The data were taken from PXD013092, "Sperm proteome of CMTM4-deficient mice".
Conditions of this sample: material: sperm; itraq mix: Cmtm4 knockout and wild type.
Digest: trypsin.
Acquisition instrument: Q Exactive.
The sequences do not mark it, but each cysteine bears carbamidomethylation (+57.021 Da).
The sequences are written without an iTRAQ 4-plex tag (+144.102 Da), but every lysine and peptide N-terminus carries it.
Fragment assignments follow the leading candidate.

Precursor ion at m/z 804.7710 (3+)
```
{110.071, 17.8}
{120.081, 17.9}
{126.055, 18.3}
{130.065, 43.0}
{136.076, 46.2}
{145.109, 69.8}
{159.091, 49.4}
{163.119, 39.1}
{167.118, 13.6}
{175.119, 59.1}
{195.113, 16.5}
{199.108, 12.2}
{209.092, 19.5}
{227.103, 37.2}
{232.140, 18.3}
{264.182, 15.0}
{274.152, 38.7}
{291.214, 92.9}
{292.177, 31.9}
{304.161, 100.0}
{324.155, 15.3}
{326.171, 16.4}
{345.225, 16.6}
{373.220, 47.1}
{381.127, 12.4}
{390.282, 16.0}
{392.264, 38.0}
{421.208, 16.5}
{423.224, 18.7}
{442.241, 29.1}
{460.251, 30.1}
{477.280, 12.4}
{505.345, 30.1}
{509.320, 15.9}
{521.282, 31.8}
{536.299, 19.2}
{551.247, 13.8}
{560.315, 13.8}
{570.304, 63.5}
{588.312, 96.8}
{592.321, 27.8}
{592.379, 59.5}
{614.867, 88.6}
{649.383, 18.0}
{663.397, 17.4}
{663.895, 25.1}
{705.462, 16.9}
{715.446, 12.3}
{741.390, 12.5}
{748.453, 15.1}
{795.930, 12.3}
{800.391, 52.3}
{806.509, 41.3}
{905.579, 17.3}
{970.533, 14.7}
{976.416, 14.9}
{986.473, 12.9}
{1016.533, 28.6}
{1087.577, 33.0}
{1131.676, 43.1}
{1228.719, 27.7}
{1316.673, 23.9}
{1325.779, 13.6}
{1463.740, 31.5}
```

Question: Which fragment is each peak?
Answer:
ion	m/z
b(4)	588.312
y(1)	291.214
y(10)^2+	614.867
whole tag	145.109
b(4)-H2O	570.304
y(4)	592.379
b(6)	800.391
imm. W	159.091
b(2)	373.220
y(9)	1131.676
y(6)	806.509
b(1)	274.152
y(2)	392.264
internal PE	227.103
b(3)	460.251
y(3)	505.345
b(3)-H2O	442.241
y(10)	1228.719
y(11)^2+ 13C	663.895
internal PE-H2O	209.092
internal PPEV	423.224
y(11)^2+	663.397
y(7)	905.579
y(5)	705.462
a(2)	345.225
internal PPPE	421.208
internal PP	195.113
internal PEV	326.171
internal PPE	324.155
a(4)	560.315
y(11)	1325.779
internal PP-CO	167.118
b(7)	986.473
internal TP	199.108

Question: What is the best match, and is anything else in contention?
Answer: EVSQPDWTPPPEVTLSLTK
Probability: 0.99

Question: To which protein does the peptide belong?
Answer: Protein disulfide-isomerase A4 (Pdia4, P08003), residues 159 to 177.